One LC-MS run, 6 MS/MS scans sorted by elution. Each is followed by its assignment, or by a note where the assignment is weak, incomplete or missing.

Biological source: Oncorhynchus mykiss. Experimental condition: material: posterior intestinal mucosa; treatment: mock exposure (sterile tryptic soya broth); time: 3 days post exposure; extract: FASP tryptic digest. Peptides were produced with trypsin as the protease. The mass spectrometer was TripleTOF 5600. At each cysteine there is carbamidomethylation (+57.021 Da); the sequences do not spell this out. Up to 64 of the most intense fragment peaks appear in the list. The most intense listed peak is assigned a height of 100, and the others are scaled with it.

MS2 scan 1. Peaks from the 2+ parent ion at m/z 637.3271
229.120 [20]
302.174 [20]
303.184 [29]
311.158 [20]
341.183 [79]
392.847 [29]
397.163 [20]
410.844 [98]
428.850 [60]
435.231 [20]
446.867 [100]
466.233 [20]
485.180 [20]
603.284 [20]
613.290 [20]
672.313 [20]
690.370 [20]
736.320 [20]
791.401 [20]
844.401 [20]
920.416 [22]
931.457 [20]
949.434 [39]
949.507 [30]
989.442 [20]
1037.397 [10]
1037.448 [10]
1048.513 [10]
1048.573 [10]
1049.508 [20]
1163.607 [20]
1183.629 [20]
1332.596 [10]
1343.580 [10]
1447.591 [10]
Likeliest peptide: no peptide assigned

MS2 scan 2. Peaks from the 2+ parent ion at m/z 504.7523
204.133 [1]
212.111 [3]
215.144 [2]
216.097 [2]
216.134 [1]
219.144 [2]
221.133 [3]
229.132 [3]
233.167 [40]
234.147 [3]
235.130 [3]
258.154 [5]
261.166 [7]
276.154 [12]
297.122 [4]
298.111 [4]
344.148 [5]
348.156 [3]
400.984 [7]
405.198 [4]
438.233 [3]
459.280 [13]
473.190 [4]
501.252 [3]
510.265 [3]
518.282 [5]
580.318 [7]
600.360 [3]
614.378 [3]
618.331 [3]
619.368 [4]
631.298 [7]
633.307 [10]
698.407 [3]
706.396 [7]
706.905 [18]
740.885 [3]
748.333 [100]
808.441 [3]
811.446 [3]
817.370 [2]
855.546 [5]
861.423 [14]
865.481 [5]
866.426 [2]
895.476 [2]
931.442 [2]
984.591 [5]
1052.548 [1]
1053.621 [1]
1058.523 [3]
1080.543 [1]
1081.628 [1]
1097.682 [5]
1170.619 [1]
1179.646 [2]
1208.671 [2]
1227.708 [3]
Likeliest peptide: FIDDLEEK - strong
Fragment matches:
204.133 [1] "?"
212.111 [3] "?"
215.144 [2] "?"
216.097 [2] "?"
216.134 [1] "?"
219.144 [2] "?"
221.133 [3] "?"
229.132 [3] "?"
233.167 [40] "a2"
234.147 [3] "?"
235.130 [3] "?"
258.154 [5] "?"
261.166 [7] "?"
276.154 [12] "y2"
297.122 [4] "?"
298.111 [4] "?"
344.148 [5] "internal IDD"
348.156 [3] "?"
400.984 [7] "?"
405.198 [4] "y3"
438.233 [3] "?"
459.280 [13] "?"
473.190 [4] "internal DDLE"
501.252 [3] "y4-NH3"
510.265 [3] "?"
518.282 [5] "y4"
580.318 [7] "?"
600.360 [3] "?"
614.378 [3] "?"
618.331 [3] "?"
619.368 [4] "?"
631.298 [7] "?"
633.307 [10] "y5"
698.407 [3] "?"
706.396 [7] "?"
706.905 [18] "?"
740.885 [3] "?"
748.333 [100] "y6"
808.441 [3] "?"
811.446 [3] "?"
817.370 [2] "?"
855.546 [5] "?"
861.423 [14] "y7"
865.481 [5] "?"
866.426 [2] "?"
895.476 [2] "?"
931.442 [2] "?"
984.591 [5] "?"
1052.548 [1] "?"
1053.621 [1] "?"
1058.523 [3] "?"
1080.543 [1] "?"
1081.628 [1] "?"
1097.682 [5] "?"
1170.619 [1] "?"
1179.646 [2] "?"
1208.671 [2] "?"
1227.708 [3] "?"

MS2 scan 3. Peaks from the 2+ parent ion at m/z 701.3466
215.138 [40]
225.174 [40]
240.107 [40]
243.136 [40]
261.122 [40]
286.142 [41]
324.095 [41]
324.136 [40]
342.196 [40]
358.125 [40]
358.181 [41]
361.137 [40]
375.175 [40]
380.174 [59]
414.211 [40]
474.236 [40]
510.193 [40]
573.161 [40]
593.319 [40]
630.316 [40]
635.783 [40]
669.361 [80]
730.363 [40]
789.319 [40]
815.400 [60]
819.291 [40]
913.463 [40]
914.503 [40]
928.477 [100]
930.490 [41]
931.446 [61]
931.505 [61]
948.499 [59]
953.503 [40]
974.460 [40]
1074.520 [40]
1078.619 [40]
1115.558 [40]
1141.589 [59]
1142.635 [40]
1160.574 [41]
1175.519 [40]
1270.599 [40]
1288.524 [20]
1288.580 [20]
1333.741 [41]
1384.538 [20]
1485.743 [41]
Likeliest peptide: unassigned

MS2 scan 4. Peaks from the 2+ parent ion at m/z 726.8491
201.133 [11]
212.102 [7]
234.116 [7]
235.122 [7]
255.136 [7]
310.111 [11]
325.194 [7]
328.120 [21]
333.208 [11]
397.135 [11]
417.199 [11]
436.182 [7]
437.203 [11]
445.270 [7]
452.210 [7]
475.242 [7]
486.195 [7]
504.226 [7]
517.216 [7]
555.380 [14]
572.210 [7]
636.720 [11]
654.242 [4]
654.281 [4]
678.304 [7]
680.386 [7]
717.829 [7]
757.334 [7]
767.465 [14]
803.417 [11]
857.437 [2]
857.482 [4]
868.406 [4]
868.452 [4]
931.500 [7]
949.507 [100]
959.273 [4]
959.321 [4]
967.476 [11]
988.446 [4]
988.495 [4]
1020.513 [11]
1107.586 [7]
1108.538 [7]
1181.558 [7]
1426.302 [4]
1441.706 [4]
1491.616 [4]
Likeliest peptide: ESESAPGDFSLSVK - weak
Fragment matches:
201.133 [11] "?"
212.102 [7] "?"
234.116 [7] "?"
235.122 [7] "?"
255.136 [7] "?"
310.111 [11] "?"
325.194 [7] "?"
328.120 [21] "b3-H2O"
333.208 [11] "y3"
397.135 [11] "?"
417.199 [11] "?"
436.182 [7] "?"
437.203 [11] "?"
445.270 [7] "?"
452.210 [7] "?"
475.242 [7] "?"
486.195 [7] "?"
504.226 [7] "?"
517.216 [7] "?"
555.380 [14] "?"
572.210 [7] "?"
636.720 [11] "?"
654.242 [4] "?"
654.281 [4] "?"
678.304 [7] "?"
680.386 [7] "y6"
717.829 [7] "parent-H2O(2+)"
757.334 [7] "?"
767.465 [14] "?"
803.417 [11] "?"
857.437 [2] "?"
857.482 [4] "?"
868.406 [4] "?"
868.452 [4] "?"
931.500 [7] "y9-H2O"
949.507 [100] "y9"
959.273 [4] "?"
959.321 [4] "?"
967.476 [11] "?"
988.446 [4] "?"
988.495 [4] "?"
1020.513 [11] "?"
1107.586 [7] "y11"
1108.538 [7] "?"
1181.558 [7] "?"
1426.302 [4] "?"
1441.706 [4] "?"
1491.616 [4] "?"

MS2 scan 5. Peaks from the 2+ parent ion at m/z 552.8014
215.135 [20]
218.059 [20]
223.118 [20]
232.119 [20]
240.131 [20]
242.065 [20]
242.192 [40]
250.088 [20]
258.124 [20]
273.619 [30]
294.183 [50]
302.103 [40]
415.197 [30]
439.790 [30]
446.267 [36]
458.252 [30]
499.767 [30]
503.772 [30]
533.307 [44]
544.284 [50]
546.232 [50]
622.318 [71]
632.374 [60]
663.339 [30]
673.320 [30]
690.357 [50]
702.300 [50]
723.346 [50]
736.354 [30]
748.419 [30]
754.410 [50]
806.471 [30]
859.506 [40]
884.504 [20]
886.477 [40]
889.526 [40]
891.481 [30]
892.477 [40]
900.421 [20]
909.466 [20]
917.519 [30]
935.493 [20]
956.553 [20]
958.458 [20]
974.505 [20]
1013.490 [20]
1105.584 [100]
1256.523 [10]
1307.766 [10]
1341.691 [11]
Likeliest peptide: unidentified

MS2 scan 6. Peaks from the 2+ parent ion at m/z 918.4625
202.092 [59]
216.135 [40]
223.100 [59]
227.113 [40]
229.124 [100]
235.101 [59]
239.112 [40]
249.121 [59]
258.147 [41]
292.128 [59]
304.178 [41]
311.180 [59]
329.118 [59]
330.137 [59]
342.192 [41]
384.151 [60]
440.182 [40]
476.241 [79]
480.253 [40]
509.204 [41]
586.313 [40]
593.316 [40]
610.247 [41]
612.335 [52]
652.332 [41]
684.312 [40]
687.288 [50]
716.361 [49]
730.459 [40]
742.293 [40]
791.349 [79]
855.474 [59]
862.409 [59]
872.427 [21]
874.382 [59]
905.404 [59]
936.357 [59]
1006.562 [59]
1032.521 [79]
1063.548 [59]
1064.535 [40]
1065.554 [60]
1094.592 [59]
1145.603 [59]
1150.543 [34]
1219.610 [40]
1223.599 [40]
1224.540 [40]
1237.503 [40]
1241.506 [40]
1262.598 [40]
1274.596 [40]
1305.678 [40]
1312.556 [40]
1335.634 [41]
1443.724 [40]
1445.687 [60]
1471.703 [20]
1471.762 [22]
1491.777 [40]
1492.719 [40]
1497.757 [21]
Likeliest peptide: no reliable match